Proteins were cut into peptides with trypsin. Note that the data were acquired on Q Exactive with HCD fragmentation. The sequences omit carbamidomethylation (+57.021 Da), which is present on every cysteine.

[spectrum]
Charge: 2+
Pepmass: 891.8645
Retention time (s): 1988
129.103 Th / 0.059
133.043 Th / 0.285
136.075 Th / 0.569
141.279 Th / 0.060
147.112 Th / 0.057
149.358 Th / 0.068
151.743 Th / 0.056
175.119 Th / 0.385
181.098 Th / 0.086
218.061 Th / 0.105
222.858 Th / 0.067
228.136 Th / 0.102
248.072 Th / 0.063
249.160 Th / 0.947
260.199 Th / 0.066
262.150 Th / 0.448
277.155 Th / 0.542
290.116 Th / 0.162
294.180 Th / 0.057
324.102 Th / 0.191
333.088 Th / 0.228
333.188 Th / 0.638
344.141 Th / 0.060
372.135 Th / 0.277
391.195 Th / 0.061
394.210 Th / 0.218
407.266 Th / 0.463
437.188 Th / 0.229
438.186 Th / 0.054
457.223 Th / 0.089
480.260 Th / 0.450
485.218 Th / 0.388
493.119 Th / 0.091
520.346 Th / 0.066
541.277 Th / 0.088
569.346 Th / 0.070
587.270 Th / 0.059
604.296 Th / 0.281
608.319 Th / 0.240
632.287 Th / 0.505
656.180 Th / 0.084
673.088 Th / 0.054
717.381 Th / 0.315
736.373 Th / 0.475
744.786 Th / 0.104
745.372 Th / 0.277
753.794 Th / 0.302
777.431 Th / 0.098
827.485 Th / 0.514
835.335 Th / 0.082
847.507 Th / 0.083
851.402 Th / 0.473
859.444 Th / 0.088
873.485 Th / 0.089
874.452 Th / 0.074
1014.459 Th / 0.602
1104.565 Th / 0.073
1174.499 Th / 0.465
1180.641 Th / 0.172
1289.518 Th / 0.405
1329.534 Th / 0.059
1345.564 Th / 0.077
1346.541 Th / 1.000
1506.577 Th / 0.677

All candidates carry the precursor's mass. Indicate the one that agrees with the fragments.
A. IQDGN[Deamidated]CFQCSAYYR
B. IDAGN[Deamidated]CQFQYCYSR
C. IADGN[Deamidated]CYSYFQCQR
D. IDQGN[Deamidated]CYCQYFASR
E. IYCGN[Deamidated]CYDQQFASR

E. The matched b and y ions number 2 for A, 3 for B, 2 for C, 5 for D and 16 for E.

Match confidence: high
Matched peaks:
133.043,C(cam) immonium
136.075,Y immonium
175.119,y1
218.061,int. CG
249.160,a2
262.150,y2
277.155,b2
324.102,int. YC
333.088,int. CGN[Deamidated]
333.188,y3
437.188,b3
480.260,y4
493.119,int. CGN[Deamidated]C
608.319,y5
736.373,y6
744.786,y12-18^2
753.794,y12^2
835.335,y13^2
851.402,y7
1014.459,y8
1174.499,y9
1289.518,y10
1329.534,y11-17
1346.541,y11
1506.577,y12